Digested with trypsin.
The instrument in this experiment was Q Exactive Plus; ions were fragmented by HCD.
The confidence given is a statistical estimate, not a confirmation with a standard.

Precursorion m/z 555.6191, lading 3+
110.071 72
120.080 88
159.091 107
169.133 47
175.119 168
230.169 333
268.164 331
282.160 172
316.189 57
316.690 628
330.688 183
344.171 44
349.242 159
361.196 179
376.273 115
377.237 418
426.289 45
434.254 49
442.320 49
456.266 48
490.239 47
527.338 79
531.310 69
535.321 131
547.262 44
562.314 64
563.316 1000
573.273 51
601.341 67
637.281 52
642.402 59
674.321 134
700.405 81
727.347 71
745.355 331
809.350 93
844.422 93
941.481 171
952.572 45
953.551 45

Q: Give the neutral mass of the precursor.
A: Result 1663.835 Da; calc: (m/z − 1.00728) × 3.

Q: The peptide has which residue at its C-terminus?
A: Arginine (R).

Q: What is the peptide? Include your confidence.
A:
1) [+229.1629]-FWPPVATM[+15.9949]EWR, confident

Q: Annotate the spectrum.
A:
m/z 563.32: b2
m/z 377.24: b1
m/z 230.17: whole tag
m/z 268.16: PVA internal
m/z 745.36: y6-CH4SO
m/z 361.20: y2
m/z 941.48: y8-CH4SO
m/z 175.12: y1
m/z 349.24: a1
m/z 674.32: y5-CH4SO
m/z 535.32: a2
m/z 159.09: immonium W
m/z 844.42: y7-CH4SO
m/z 809.35: y6
m/z 120.08: immonium F
m/z 637.28: y4
m/z 573.27: y4-CH4SO
m/z 490.24: y3
m/z 344.17: y2-NH3